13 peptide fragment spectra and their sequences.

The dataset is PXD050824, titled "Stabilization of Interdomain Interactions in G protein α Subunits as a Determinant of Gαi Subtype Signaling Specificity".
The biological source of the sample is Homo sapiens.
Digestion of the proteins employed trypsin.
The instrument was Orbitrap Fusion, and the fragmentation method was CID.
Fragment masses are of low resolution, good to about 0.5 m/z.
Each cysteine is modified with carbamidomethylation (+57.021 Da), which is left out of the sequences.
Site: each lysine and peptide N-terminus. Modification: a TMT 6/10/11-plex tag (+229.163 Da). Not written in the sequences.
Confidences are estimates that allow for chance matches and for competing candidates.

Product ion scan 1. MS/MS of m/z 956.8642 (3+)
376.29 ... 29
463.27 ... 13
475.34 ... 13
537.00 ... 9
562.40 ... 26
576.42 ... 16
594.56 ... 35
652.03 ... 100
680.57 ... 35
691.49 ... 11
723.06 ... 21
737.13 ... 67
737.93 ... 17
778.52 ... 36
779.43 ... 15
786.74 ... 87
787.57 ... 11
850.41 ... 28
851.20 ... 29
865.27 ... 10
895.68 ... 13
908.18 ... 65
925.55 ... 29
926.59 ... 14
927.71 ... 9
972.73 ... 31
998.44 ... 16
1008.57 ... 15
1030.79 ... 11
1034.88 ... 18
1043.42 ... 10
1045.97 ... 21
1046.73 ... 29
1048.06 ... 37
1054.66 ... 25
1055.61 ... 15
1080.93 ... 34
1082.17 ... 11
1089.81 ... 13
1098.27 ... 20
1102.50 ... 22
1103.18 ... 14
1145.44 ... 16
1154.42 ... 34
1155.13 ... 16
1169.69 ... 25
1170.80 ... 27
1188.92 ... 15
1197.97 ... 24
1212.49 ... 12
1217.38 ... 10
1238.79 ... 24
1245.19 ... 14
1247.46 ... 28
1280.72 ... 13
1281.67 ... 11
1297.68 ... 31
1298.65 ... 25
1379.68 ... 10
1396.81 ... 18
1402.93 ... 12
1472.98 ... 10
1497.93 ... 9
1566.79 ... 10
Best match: KSSVVLDDGLVQDEFSESVK
Posterior probability: 99%
Formula: C118[13C]12H213N26[15N]3O42
Intensity explained: 64%
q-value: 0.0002
Ion assignments: 376.29: y(1); 475.34: y(2); 562.40: y(3); 691.49: y(4); 778.52: y(5); 925.55: y(6); 463.27: y(6)++; 1169.69: y(8); 1297.68: y(9); 1396.81: y(10); 1566.79: y(12); 1098.27: y(18)++; 537.00: b(6)++; 594.56: b(7)++; 652.03: b(8)++; 680.57: b(9)++; 1472.98: b(10); 737.13: b(10)++; 786.74: b(11)++; 850.41: b(12)++; 908.18: b(13)++; 972.73: b(14)++; 1089.81: b(16)++; 1154.42: b(17)++; 1197.97: b(18)++; 1247.46: b(19)++; 1379.68: y(10)-NH3; 1170.80: b(7)-NH3; 1054.66: y(7) or y(17)++; 779.43: y(5) isotope; 926.59: y(6) isotope; 1298.65: y(9) isotope

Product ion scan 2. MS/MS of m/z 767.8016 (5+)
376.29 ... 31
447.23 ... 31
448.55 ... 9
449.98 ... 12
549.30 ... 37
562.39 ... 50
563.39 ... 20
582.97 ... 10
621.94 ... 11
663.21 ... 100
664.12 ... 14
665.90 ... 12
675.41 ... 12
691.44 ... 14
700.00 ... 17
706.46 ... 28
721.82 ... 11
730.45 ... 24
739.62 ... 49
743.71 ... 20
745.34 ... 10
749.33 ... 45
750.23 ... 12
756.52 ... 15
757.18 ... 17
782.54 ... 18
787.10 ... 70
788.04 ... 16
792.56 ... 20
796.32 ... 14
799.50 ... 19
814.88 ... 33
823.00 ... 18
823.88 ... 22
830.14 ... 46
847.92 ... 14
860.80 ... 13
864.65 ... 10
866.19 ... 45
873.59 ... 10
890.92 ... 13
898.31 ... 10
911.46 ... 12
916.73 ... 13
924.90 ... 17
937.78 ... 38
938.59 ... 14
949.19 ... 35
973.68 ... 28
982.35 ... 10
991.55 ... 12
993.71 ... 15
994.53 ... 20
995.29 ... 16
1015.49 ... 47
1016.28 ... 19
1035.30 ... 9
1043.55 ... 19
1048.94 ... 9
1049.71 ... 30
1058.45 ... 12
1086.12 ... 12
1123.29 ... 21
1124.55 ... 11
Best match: ALEQQVEEMKTQLEELEDELQATEDAK
Posterior probability: 99%
Formula: C155[13C]12H275N36[15N]3O60S
Intensity explained: 26%
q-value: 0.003
Ion assignments: 376.29: y(1); 447.23: y(2); 562.39: y(3); 691.44: y(4); 792.56: y(5); 991.55: y(7); 739.62: y(11)++; 860.80: y(13)++; 924.90: y(14)++; 799.50: b(5); 823.00: b(10)++; 873.59: b(11)++; 937.78: b(12)++; 1123.29: b(15)++; 563.39: y(3) isotope

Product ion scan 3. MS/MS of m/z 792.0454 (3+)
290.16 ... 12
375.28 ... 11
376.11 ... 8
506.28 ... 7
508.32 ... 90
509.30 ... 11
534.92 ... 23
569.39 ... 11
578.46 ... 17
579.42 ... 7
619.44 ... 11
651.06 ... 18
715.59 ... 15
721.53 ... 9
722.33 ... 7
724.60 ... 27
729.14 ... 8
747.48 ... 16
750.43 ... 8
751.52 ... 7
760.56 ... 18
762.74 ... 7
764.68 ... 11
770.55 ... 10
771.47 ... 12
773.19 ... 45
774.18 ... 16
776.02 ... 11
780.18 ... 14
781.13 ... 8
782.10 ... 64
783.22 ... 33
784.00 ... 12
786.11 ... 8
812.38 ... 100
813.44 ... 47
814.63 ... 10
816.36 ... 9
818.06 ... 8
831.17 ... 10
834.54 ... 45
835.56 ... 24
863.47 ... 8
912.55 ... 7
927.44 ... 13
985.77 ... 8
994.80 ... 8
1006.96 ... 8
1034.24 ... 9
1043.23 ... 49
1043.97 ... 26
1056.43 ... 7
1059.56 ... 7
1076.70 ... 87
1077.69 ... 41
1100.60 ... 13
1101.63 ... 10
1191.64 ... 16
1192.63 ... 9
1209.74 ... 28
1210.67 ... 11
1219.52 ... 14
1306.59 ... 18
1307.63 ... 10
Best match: LYLQSPHSYEDPYFDDR
Posterior probability: 99%
Formula: C106[13C]4H153N24[15N]O34
Intensity explained: 50%
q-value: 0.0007
Ion assignments: 290.16: y(2); 812.38: y(6); 927.44: y(7); 1056.43: y(8); 1219.52: y(9); 1306.59: y(10); 506.28: b(2); 619.44: b(3); 747.48: b(4); 834.54: b(5); 534.92: b(7)++; 578.46: b(8)++; 724.60: b(10)++; 782.10: b(11)++; 985.77: b(14)++; 1043.23: b(15)++; 1100.60: b(16)++; 569.39: b(8)-H2O++; 651.06: b(9)-H2O++; 715.59: b(10)-H2O++; 773.19: b(11)-H2O++; 1034.24: b(15)-H2O++; 786.11: p-H2O+++; 813.44: y(6) isotope; 835.56: b(5) isotope; 1307.63: y(10) isotope

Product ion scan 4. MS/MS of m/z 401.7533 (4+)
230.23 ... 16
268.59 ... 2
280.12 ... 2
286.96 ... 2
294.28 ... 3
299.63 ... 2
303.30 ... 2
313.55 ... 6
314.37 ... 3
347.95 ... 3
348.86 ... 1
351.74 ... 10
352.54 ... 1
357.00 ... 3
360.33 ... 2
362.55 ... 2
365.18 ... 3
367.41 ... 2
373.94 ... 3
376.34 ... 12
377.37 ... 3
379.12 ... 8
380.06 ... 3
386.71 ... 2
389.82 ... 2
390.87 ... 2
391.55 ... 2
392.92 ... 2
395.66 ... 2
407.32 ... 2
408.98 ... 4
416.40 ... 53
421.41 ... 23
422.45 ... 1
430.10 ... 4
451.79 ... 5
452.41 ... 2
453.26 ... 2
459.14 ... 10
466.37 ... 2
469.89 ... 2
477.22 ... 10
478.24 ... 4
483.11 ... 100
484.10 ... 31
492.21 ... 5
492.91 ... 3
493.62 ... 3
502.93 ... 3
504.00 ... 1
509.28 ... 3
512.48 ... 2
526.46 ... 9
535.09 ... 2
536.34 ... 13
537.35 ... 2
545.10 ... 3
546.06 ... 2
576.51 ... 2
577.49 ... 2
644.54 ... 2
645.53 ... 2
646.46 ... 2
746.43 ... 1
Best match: KDRPLCK
Posterior probability: 99%
Formula: C62[13C]12H129N16[15N]3O17S
Intensity explained: 12%
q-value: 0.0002
Ion assignments: 376.34: y(1); 536.34: y(2); 373.94: y(4)++; 451.79: y(5)++; 509.28: y(6)++; 351.74: b(2)++; 377.37: y(1) isotope; 537.35: y(2) isotope

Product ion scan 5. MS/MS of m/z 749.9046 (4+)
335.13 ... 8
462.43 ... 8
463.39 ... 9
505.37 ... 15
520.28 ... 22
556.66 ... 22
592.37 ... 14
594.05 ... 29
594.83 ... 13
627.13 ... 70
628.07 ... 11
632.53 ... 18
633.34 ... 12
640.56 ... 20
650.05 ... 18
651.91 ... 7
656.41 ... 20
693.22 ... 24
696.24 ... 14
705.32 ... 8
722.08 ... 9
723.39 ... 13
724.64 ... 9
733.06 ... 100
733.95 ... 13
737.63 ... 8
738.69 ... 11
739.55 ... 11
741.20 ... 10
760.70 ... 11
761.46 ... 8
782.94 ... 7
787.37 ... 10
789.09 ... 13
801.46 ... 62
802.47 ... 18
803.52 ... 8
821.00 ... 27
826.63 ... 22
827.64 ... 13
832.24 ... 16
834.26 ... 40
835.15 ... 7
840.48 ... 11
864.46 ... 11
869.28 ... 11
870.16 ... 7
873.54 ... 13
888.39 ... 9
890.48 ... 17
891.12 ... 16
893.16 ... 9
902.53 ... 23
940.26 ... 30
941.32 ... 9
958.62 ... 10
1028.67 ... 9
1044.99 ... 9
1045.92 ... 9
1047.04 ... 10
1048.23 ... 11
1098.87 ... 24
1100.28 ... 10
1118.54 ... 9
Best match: VVVCHVVGQAIQFLVSETPALGAGCR
Posterior probability: 90%
Formula: C129[13C]4H219N36[15N]O37S2
Intensity explained: 27%
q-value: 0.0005
Ion assignments: 335.13: y(2); 463.39: y(4); 520.28: y(5); 801.46: y(8); 902.53: y(9); 1118.54: y(11); 462.43: b(6)++; 760.70: b(12)++; 834.26: b(13)++; 940.26: b(15)++; 1048.23: b(17)++; 1098.87: b(18)++; 890.48: b(14)++ or y(25)+++; 802.47: y(8) isotope

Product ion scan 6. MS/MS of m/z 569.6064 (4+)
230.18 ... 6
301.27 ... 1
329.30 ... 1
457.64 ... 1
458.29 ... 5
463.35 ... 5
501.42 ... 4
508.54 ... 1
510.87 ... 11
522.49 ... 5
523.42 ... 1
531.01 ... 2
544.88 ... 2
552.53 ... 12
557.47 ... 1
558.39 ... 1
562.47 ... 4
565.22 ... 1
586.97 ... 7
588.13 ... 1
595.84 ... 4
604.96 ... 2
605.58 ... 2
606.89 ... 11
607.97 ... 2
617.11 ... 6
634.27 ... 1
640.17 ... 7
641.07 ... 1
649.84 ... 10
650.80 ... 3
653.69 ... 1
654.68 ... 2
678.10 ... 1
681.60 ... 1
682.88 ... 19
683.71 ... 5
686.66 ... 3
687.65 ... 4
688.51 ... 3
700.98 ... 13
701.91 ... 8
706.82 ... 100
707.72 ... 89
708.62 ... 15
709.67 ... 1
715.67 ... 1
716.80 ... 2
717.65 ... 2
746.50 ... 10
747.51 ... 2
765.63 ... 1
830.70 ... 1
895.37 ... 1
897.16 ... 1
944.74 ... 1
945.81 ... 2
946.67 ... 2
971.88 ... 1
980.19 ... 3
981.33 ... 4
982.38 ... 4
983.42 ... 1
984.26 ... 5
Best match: VEVKEEKPSVSK
Posterior probability: 99%
Formula: C91[13C]16H183N19[15N]4O29
Intensity explained: 20%
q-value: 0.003
Ion assignments: 463.35: y(2); 562.47: y(3); 746.50: y(5); 552.53: y(6)++; 617.11: y(7)++; 606.89: y(10)+++; 649.84: y(11)+++; 458.29: b(2); 522.49: b(5)++; 586.97: b(6)++; 510.87: b(7)+++; 747.51: y(5) isotope

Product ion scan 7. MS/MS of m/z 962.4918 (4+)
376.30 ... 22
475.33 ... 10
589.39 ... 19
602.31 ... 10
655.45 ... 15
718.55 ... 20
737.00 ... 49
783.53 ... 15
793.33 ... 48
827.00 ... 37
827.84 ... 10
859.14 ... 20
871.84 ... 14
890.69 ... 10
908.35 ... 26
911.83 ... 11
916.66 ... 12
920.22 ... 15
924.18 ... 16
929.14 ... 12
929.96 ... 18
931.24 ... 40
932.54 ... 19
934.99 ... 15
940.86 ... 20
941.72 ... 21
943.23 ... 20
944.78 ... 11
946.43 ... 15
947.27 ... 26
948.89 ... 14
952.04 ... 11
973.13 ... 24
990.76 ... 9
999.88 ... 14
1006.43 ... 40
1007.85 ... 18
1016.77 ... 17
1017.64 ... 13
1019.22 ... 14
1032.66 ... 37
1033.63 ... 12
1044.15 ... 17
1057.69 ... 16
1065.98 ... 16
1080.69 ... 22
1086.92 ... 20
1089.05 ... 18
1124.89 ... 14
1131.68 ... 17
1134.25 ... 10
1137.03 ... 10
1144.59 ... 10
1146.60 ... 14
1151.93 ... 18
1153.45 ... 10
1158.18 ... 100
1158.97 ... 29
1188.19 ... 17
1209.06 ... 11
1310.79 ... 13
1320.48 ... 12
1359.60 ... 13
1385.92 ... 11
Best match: AEDYPIDLYYLMDLSYSM(+15.99)KDDLENVK
Posterior probability: 99%
Formula: C165[13C]12H271N32[15N]3O55S2
Intensity explained: 29%
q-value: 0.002
Ion assignments: 376.30: y(1); 475.33: y(2); 589.39: y(3); 718.55: y(4); 946.43: y(6); 783.53: y(9)++; 827.00: y(10)++; 952.04: y(12)++; 1065.98: y(14)++; 1131.68: y(15)++; 1188.19: y(16)++; 1146.60: b(8); 737.00: b(10)++; 793.33: b(11)++; 916.66: b(13)++; 973.13: b(14)++; 1016.77: b(15)++

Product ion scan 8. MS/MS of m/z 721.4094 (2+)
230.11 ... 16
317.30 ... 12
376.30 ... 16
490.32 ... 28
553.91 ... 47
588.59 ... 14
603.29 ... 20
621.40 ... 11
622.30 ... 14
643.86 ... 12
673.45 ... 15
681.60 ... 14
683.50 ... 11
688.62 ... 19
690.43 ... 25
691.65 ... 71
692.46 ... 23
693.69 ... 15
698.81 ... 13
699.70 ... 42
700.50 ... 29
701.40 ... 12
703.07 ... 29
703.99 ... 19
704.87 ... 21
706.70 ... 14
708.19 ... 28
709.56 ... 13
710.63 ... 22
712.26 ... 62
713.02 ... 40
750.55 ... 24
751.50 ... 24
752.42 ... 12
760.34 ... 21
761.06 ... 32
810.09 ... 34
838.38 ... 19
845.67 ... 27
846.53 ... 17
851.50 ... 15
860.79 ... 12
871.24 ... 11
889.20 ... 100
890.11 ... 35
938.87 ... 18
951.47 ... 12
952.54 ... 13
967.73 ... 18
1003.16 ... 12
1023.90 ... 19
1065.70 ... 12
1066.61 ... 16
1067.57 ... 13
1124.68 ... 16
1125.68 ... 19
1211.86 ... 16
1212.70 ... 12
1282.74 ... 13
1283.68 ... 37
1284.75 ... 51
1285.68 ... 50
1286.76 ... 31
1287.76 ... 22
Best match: FIM(+15.99)DSLNK
Posterior probability: 85%
Also possible: SGTSEFLNK at M+1 5%
Formula: C59[13C]8H110N12[15N]2O18S
Intensity explained: 15%
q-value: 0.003
Ion assignments, assuming the first: 376.30: y(1); 603.29: y(3); 690.43: y(4); 1065.70: y(7); 1066.61: b(7); 673.45: y(4)-NH3; 490.32: y(2) or b(2); 952.54: y(6) or b(6); 712.26: p-H2O++; 1067.57: b(7) isotope

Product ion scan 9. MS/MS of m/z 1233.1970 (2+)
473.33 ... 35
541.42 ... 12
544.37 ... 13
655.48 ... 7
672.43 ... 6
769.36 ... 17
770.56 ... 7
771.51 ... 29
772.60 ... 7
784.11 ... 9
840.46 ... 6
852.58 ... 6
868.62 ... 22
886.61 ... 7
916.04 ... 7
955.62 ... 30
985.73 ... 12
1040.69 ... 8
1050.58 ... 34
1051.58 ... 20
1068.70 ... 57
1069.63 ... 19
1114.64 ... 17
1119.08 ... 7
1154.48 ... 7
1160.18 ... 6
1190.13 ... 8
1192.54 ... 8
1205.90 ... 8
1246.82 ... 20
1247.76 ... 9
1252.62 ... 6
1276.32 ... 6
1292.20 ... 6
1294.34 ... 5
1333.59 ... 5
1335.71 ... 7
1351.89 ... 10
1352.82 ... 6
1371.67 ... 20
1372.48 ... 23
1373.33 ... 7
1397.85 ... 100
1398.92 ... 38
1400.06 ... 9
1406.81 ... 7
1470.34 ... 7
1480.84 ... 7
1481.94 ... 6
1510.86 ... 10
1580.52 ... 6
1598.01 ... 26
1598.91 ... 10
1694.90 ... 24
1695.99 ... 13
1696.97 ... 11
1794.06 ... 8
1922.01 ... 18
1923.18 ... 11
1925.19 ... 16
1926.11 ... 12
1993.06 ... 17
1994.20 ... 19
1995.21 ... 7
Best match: VPDVEVSLPSVEVDVQAPK
Posterior probability: 99%
Formula: C105[13C]8H187N23[15N]2O35
Intensity explained: 76%
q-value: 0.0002
Ion assignments: 473.33: y(2); 544.37: y(3); 672.43: y(4); 771.51: y(5); 886.61: y(6); 985.73: y(7); 1114.64: y(8); 1397.85: y(11); 1510.86: y(12); 1598.01: y(13); 1696.97: y(14); 1925.19: y(16); 541.42: b(3); 769.36: b(5); 955.62: b(7); 1068.70: b(8); 1252.62: b(10); 1351.89: b(11); 1480.84: b(12); 1694.90: b(14); 1794.06: b(15); 1922.01: b(16); 1993.06: b(17); 655.48: y(4)-NH3; 1050.58: b(8)-H2O; 1040.69: a(8); 868.62: b(6) or y(6)-H2O; 772.60: y(5) isotope; 1051.58: b(8)-H2O isotope; 1069.63: b(8) isotope; 1352.82: b(11) isotope; 1398.92: y(11) isotope; 1481.94: b(12) isotope; 1598.91: y(13) isotope; 1695.99: b(14) isotope; 1923.18: b(16) isotope; 1926.11: y(16) isotope; 1994.20: b(17) isotope

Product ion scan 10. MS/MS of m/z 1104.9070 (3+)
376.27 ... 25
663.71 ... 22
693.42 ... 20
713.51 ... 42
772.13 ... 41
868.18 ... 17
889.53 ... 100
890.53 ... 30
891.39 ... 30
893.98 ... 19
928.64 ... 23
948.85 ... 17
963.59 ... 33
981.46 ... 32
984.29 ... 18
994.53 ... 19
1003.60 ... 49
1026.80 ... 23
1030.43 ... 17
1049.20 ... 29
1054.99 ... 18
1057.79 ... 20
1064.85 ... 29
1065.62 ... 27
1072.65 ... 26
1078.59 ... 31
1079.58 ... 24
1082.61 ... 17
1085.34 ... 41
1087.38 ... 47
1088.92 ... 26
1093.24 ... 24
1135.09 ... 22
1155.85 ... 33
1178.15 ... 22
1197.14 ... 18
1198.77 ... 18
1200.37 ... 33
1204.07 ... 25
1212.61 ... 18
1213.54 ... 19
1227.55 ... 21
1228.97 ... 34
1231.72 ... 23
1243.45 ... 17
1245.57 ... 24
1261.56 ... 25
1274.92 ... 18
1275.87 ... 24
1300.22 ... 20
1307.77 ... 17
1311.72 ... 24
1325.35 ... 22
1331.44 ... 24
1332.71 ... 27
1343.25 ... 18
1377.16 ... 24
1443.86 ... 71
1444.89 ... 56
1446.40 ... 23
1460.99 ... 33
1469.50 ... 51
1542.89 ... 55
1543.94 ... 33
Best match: TTGINLVEADTVVFYDNDLNPVMDAK
Posterior probability: 90%
Formula: C141[13C]8H236N32[15N]2O48S
Intensity explained: 37%
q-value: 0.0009
Ion assignments: 376.27: y(1); 693.42: y(4); 889.53: y(6); 1003.60: y(7); 1231.72: y(9); 1093.24: y(17)++; 928.64: b(7); 1057.79: b(8); 1443.86: b(12); 1542.89: b(13); 772.13: b(13)++; 1155.85: b(19)++; 1212.61: b(20)++; 1469.50: b(25)++; 890.53: y(6) isotope; 1444.89: b(12) isotope; 1543.94: b(13) isotope

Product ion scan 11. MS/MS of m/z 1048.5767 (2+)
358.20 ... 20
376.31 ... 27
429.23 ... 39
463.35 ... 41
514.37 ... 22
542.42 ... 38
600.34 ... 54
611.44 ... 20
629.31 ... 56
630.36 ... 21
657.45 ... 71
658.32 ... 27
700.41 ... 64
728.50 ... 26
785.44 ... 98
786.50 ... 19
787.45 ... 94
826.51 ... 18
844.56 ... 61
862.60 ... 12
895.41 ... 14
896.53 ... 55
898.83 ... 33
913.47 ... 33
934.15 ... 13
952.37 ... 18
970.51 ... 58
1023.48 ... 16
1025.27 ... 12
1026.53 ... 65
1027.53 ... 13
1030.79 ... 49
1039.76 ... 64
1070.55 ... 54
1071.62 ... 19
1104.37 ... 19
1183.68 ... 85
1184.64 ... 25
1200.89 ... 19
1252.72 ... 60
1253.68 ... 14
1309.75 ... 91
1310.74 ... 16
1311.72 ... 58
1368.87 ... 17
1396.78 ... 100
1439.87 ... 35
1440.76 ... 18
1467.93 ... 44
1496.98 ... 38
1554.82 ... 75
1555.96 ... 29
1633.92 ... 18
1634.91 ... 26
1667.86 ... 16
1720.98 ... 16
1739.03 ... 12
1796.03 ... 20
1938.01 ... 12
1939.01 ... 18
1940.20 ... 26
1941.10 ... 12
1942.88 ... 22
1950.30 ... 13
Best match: AGAISASGPELQGAGHSK
Posterior probability: 99%
Formula: C84[13C]8H152N24[15N]2O29
Intensity explained: 83%
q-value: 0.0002
Ion assignments: 376.31: y(1); 463.35: y(2); 600.34: y(3); 657.45: y(4); 728.50: y(5); 785.44: y(6); 913.47: y(7); 1026.53: y(8); 1252.72: y(10); 1309.75: y(11); 1396.78: y(12); 1467.93: y(13); 1554.82: y(14); 1667.86: y(15); 1739.03: y(16); 1796.03: y(17); 898.83: y(17)++; 358.20: b(2); 429.23: b(3); 542.42: b(4); 629.31: b(5); 700.41: b(6); 787.45: b(7); 844.56: b(8); 1070.55: b(10); 1183.68: b(11); 1311.72: b(12); 1368.87: b(13); 1439.87: b(14); 1633.92: b(16); 896.53: y(7)-NH3; 611.44: b(5)-H2O; 826.51: b(8)-H2O; 514.37: a(4); 1720.98: b(17) or y(16)-H2O; 1039.76: p-H2O++; 630.36: b(5) isotope; 658.32: y(4) isotope; 786.50: y(6) isotope; 1027.53: y(8) isotope; 1071.62: b(10) isotope; 1184.64: b(11) isotope; 1253.68: y(10) isotope; 1310.74: y(11) isotope; 1440.76: b(14) isotope; 1555.96: y(14) isotope

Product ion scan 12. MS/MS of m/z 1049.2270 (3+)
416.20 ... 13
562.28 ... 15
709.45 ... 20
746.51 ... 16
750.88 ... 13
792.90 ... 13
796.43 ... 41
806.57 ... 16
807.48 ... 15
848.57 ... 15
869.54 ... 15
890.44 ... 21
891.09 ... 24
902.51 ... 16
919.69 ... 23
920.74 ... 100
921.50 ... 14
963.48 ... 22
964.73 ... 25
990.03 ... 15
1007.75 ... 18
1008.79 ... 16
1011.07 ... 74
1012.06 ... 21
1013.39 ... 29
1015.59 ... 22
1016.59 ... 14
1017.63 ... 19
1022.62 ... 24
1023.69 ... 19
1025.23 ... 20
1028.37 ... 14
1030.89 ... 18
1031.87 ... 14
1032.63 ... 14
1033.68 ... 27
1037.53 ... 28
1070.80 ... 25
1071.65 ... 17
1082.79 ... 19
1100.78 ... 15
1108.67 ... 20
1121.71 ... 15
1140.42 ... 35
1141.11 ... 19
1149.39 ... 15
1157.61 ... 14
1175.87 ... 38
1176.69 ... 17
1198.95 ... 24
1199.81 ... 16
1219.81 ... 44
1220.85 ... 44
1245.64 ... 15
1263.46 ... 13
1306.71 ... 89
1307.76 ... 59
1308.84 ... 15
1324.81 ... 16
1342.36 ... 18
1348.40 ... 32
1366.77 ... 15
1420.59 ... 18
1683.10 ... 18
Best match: SGSLEFSIAGQPNDFFPVQVSFVSK
Posterior probability: 90%
Formula: C140[13C]8H223N31[15N]2O42
Intensity explained: 36%
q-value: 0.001
Ion assignments: 562.28: y(3); 709.45: y(4); 796.43: y(5); 1219.81: y(9); 1366.77: y(10); 920.74: y(14)++; 1013.39: y(16)++; 1121.71: b(9); 1306.71: b(11); 890.44: b(15)++; 1175.87: b(20)++; 1342.36: b(23)++; 1032.63: b(8)-H2O; 1022.62: a(8); 1307.76: b(11) isotope

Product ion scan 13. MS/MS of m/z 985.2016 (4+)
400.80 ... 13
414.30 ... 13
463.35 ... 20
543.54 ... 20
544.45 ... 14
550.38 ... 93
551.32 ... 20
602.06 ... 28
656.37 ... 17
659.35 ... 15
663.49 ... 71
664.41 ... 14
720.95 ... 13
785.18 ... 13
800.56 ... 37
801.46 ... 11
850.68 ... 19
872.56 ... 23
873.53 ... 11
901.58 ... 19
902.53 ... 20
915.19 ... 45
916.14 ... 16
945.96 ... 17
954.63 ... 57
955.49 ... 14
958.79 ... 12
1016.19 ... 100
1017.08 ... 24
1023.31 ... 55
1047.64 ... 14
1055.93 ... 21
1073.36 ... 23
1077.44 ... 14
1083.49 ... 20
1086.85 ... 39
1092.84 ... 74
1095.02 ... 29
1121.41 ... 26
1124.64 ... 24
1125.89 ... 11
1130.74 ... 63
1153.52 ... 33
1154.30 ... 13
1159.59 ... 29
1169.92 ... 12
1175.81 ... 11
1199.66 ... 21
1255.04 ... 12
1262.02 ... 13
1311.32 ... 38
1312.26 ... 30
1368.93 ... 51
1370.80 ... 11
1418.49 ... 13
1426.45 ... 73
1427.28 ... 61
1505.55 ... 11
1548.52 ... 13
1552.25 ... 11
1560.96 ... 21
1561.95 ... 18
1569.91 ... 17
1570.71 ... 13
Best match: IALESEGRPEEQMESDNCSGGDDDWTHLSSK
Posterior probability: 99%
Formula: C156[13C]8H255N43[15N]2O63S2
Intensity explained: 61%
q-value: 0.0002
Ion assignments: 463.35: y(2); 550.38: y(3); 663.49: y(4); 800.56: y(5); 400.80: y(5)++; 901.58: y(6); 602.06: y(8)++; 659.35: y(9)++; 954.63: y(15)++; 1055.93: y(17)++; 1505.55: y(24)++; 1095.02: y(27)+++; 1175.81: y(29)+++; 414.30: b(2); 872.56: b(6); 543.54: b(8)++; 720.95: b(11)++; 785.18: b(12)++; 850.68: b(13)++; 915.19: b(14)++; 958.79: b(15)++; 1016.19: b(16)++; 1073.36: b(17)++; 1311.32: b(22)++; 1368.93: b(23)++; 1426.45: b(24)++; 1569.91: b(26)++; 1092.84: b(27)+++; 1560.96: b(26)-H2O++; 656.37: b(10)++ or b(4); 551.32: y(3) isotope; 664.41: y(4) isotope; 801.46: y(5) isotope; 873.53: b(6) isotope